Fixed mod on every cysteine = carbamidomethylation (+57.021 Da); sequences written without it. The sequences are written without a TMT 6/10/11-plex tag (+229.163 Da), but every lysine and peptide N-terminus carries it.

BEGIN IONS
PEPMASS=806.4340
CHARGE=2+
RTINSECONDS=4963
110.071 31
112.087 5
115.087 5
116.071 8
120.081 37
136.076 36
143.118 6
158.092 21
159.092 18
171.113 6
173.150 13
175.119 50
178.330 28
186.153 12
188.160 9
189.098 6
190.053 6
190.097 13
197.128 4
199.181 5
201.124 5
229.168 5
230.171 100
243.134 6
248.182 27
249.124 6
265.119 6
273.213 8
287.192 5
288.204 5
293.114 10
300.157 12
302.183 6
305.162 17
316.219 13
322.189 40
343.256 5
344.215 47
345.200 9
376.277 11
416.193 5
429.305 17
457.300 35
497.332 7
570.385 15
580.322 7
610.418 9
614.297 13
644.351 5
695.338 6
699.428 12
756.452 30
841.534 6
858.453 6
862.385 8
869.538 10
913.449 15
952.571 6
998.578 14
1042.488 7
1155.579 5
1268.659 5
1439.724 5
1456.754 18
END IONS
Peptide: NLIEGLEYEFR - 99%
Error: +1.7 ppm
Intensity explained: 64%
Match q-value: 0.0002
Protein match: Titin (TTN, Q8WZ42)
Position in protein: 31815-31825
Organism: Homo sapiens
Observed mass: 1610.853 Da
Labelled peaks: {"112.087": "Imm-R-NH3", "120.081": "Imm-F", "136.076": "Imm-Y", "143.118": "internal GL-CO", "158.092": "y1-NH3", "171.113": "internal GL", "175.119": "y1", "230.171": "whole tag", "243.134": "internal IE", "265.119": "internal EY-CO", "293.114": "internal EY", "300.157": "internal IEG", "305.162": "y2-NH3", "316.219": "a1", "322.189": "y2", "344.215": "b1", "429.305": "a2", "457.300": "b2", "570.385": "b3", "614.297": "y4", "699.428": "b4", "756.452": "b5", "841.534": "a6", "869.538": "b6", "913.449": "y7", "998.578": "b7", "1042.488": "y8", "1155.579": "y9", "1268.659": "y10"}

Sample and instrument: Organism(s): Homo sapiens. Sample conditions: material: lower extremity artery. The proteins were cleaved with trypsin. Instrument: TripleTOF 5600; fragmentation: HCD.